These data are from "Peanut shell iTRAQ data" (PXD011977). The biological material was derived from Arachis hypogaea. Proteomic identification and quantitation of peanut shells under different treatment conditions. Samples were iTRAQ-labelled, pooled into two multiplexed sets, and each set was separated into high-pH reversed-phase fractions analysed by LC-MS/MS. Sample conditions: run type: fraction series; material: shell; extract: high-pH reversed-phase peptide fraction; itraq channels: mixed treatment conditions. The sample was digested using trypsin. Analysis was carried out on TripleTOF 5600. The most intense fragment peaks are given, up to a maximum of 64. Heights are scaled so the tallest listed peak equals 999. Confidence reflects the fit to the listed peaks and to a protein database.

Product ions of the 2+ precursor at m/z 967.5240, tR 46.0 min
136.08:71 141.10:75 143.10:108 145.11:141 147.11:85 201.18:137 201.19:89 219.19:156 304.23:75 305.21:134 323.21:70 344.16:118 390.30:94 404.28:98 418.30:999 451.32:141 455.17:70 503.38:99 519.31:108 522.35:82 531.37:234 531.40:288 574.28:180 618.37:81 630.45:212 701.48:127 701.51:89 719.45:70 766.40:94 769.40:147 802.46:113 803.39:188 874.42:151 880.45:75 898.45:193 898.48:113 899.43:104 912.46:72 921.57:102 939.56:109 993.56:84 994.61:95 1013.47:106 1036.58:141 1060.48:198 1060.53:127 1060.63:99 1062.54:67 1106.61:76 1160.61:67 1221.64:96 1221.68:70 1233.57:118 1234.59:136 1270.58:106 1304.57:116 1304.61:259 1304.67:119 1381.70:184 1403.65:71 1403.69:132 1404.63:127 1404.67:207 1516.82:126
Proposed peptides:
1. [iTRAQ8plex]-LIVAGYDEGIGGYFR: 99%
Mods: an iTRAQ 8-plex tag on the N-terminus | Elemental formula: C83[13C]7H136N21[15N]O25 | Intensity explained: 36% | Bond coverage: 7 of 14 | Order not fixed by the main ion series: G5-Y6, G9-R15
Labelled peaks: [(136.08, "imm. Y"), (305.21, "intact tag"), (390.30, "a1"), (418.30, "b1"), (503.38, "a2"), (531.37, "b2"), (630.45, "b3"), (701.48, "b4"), (769.40, "y7"), (898.45, "y8"), (921.57, "b6"), (1013.47, "y9"), (1036.58, "b7"), (1233.57, "y11"), (1304.61, "y12"), (1403.65, "y13")]